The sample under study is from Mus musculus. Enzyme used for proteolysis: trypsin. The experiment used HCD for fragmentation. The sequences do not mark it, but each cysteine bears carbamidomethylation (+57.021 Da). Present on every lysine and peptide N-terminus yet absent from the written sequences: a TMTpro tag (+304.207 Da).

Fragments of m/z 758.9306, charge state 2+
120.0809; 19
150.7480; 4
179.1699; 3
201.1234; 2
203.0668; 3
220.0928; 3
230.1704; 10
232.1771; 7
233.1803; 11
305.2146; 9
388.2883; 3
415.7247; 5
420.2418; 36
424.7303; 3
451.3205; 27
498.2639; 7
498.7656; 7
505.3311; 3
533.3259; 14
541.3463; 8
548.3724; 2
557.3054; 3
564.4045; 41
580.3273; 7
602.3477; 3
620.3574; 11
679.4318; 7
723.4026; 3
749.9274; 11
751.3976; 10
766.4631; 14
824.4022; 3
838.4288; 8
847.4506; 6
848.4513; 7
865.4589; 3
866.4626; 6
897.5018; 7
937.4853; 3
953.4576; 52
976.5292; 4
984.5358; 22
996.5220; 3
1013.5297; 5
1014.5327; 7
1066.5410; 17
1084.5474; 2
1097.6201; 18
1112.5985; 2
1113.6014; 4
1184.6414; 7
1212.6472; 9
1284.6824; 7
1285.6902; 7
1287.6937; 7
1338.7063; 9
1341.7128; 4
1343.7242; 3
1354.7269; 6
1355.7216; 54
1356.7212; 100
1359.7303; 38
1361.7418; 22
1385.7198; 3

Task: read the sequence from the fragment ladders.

Precursor neutral mass is 1515.847 Da (m/z 758.9306, charge state 2+).

Series: y; read from: C-terminus; start: water plus a proton (19.018):
y1 451.3205: +432.3027 = K(+304.21)
y2 564.4045: +113.0840 = L/I
y3 679.4318: +115.0273 = D
y4 766.4631: +87.0313 = S
y5 897.5018: +131.0387 = M
y6 984.5358: +87.0340 = S
y7 1097.6201: +113.0843 = L/I
Last y -> MH+ (whole peptide): 419.23 = D with the terminal +304.21

b series, N-terminal end first, starting from the mass of a proton (1.007):
b1 420.2418: +419.2345 = D with the terminal +304.21
b2 533.3259: +113.0841 = L/I
b3 620.3574: +87.0315 = S
b4 751.3976: +131.0402 = M
b5 838.4288: +87.0312 = S
b6 953.4576: +115.0288 = D
b7 1066.5410: +113.0834 = L/I
From the last b ion up to MH+ less water: 432.30 = K(+304.21)

The spectrum is assigned to DISMSDLK, calculated mass 1515.846 Da. The mass differences alone cannot distinguish L from I.

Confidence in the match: 99%
Explained peaks:
internal IS 201.12
internal SD 203.07
cleaved tag 305.21
b1 420.24
y1 451.32
a2 505.33
b2 533.33
y2 564.40
b3-18 602.35
b3 620.36
y3 679.43
a4 723.40
precursor-18^2 749.93
b4 751.40
y4 766.46
b5 838.43
y5 897.50
b6 953.46
y6 984.54
b7 1066.54
y7 1097.62